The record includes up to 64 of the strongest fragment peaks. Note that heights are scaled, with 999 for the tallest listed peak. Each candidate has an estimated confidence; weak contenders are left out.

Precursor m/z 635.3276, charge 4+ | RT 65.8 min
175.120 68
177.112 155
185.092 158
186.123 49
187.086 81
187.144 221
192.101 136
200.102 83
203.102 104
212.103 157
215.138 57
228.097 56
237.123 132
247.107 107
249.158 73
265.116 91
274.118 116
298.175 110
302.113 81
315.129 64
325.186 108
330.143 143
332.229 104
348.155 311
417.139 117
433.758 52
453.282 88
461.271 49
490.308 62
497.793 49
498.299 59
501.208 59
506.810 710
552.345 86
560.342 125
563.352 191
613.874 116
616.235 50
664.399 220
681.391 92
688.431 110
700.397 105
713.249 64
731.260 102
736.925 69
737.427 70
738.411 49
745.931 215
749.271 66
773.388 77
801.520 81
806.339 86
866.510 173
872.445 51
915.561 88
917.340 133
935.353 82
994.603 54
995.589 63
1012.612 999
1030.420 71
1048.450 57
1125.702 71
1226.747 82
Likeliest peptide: SGTSWDDWLYTTLPNLKVEGKK (firm)
Precursor error: +0.4 ppm
Bonds covered: 13 of 21
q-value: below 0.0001
Organism: Phaeodactylum tricornutum
Precursor neutral mass: 2537.281 Da
Stretches of unproven order: S1-D7, G20-K22
Peak identities: y3 at 332.229, y4 at 461.271, y5 at 560.342, y6 at 688.431, y7 at 801.520, y8 at 915.561, y9 at 1012.612, y9^2 at 506.810, y10 at 1125.702, y10^2 at 563.352, y11 at 1226.747, y11^2 at 613.874, y12^2 at 664.399, y13^2 at 745.931, b7 at 749.271, b8 at 935.353, y9-H2O at 994.603, y9-NH3 at 995.589, y9-NH3^2 at 498.299, y13-H2O^2 at 736.925, b3-H2O at 228.097, b4-H2O at 315.129, b5-H2O at 501.208, b6-H2O at 616.235, b7-H2O at 731.260, b8-H2O at 917.340, b9-H2O at 1030.420, int. TT-H2O at 185.092, int. GK at 186.123, int. TL-CO at 187.144, int. TT at 203.102, int. PN at 212.103, int. TL at 215.138, int. YT-CO at 237.123, int. YT-H2O at 247.107, int. YT at 265.116, int. SW at 274.118, int. WD at 302.113, int. LPN at 325.186, int. WDD at 417.139, int. PNLK at 453.282, int. PNLKVE at 681.391, y13-H2O^2+i at 737.427

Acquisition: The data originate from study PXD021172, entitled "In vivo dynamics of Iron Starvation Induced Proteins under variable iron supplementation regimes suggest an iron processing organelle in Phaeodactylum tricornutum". The sample is from Phaeodactylum tricornutum. Proteins were cut into peptides with trypsin. Which instrument? Q Exactive Plus.